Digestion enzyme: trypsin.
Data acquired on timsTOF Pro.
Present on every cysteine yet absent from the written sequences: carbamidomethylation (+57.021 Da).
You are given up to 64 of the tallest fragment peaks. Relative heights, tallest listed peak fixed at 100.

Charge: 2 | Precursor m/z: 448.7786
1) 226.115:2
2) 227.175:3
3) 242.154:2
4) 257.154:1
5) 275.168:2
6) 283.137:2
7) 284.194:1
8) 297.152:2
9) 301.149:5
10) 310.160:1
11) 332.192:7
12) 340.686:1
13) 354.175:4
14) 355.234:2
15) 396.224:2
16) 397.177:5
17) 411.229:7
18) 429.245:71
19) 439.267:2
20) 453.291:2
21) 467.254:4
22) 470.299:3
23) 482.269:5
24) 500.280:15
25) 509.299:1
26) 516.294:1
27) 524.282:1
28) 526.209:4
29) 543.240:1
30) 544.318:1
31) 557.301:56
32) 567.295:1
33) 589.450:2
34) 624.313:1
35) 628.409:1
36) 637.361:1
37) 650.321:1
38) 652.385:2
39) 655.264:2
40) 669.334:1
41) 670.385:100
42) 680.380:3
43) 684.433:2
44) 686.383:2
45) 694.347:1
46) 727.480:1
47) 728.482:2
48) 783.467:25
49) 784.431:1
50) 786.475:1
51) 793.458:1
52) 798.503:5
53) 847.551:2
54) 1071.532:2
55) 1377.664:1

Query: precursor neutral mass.
The value is 895.543 Da, the product of (m/z − 1.00728) and 2.

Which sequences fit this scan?
ILLGAPGAGK [secure]

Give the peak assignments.
227.175 [b2]; 275.168 [y3]; 283.137 [internal-GAPG]; 284.194 [internal-LLG]; 297.152 [internal-APGA]; 332.192 [y4]; 355.234 [internal-LLGA]; 429.245 [y5]; 500.280 [y6]; 557.301 [y7]; 670.385 [y8]; 783.467 [y9]